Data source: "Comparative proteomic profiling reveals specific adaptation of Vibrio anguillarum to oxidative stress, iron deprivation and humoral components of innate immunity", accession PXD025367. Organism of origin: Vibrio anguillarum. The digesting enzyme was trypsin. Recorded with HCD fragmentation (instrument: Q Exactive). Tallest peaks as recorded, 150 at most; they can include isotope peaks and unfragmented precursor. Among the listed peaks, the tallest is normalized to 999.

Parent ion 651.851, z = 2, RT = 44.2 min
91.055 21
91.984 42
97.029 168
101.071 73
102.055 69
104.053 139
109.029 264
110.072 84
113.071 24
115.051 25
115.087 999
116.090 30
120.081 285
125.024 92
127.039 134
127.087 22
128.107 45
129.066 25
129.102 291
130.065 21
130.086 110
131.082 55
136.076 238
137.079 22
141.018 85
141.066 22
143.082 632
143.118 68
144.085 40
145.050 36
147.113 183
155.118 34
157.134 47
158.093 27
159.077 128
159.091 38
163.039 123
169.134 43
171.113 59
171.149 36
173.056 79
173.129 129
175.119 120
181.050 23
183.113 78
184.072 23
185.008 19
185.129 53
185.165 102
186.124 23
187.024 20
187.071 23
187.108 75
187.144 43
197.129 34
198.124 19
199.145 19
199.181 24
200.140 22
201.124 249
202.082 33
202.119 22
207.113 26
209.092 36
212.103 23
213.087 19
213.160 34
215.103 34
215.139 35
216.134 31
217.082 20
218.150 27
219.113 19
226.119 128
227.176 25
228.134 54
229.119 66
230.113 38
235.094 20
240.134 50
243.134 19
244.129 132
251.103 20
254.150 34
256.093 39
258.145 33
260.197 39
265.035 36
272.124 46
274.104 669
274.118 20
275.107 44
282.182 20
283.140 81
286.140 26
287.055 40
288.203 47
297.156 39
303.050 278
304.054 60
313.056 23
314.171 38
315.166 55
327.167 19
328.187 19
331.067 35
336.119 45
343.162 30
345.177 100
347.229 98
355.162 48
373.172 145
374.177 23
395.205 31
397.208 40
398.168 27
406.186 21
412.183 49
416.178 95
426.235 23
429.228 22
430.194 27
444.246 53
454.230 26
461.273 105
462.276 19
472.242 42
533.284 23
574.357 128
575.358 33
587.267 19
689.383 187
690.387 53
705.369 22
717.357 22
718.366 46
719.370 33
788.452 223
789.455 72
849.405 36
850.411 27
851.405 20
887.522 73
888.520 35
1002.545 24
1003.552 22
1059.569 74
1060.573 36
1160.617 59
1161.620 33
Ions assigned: 147.113 is y1, 260.197 is y2, 347.229 is y3, 461.273 is y4, 574.357 is y5, 689.383 is y6, 788.452 is y7, 887.522 is y8, 1002.545 is y9, 1059.569 is y10, 1160.617 is y11, 143.082 is b1, 244.129 is b2, 416.178 is b4, 129.102 is y1-H2O, 130.086 is y1-NH3, 444.246 is y4-NH3, 226.119 is b2-H2O, 283.140 is b3-H2O, 398.168 is b4-H2O, 115.087 is a1, 216.134 is a2, 256.093 is TGD-H2O internal, 272.124 is GDV internal, 274.104 is TGD internal, 297.156 is LNS-H2O internal, 314.171 is DVV internal, 315.166 is LNS internal, 328.187 is VDL internal, 343.162 is DLN internal, 373.172 is TGDV internal, 430.194 is DLNS internal, 116.090 is a1 M+1, 144.085 is b1 M+1, 275.107 is TGD internal M+1, 374.177 is TGDV internal M+1, 462.276 is y4 M+1, 575.358 is y5 M+1, 690.387 is y6 M+1, 789.455 is y7 M+1, 888.520 is y8 M+1, 1003.552 is y9 M+1, 1060.573 is y10 M+1, 1161.620 is y11 M+1
Potential peptides:
1) [Carbamyl]-VTGDVVDLNSLK (confidence 85%)
2) anything else (confidence 15%)
Molecular formula: C55H95N15O21
Backbone bonds with an ion: 11 of 11
Protein's organism: Vibrio anguillarum
Order not shown by the fragments: none